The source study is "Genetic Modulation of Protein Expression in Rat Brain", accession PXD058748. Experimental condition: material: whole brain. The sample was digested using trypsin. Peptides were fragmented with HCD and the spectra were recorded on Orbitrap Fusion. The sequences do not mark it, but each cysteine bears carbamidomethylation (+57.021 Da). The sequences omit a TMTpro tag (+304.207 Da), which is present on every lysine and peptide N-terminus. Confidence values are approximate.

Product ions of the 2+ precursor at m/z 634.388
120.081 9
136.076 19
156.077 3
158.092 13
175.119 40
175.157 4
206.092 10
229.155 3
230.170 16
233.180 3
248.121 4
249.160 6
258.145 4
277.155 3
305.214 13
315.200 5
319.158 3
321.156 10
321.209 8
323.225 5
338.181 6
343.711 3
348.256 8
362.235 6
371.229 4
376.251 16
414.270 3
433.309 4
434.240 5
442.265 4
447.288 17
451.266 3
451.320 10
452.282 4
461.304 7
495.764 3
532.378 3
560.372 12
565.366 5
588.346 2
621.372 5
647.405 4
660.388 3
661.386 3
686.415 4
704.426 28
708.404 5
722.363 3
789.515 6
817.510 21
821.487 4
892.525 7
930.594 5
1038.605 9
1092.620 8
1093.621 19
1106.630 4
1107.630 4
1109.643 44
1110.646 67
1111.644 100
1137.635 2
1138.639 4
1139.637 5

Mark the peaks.
175.119,y1
338.181,y2
451.266,y3
621.372,y5
708.404,y6
821.487,y7
892.525,y8
376.251,b1
447.288,b2
560.372,b3
647.405,b4
704.426,b5
817.510,b6
930.594,b7
158.092,y1-NH3
321.156,y2-NH3
434.240,y3-NH3
686.415,b5-H2O
348.256,a1
532.378,a3
789.515,a6
258.145,int. LSG
371.229,int. LSGL
136.076,imm. Y
305.214,tag ion

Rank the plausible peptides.
AALSGLLYR
Reliability: 99%

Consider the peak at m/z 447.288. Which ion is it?
It is b2 at m/z 447.288: the first 2 residues (AA), charge 1+.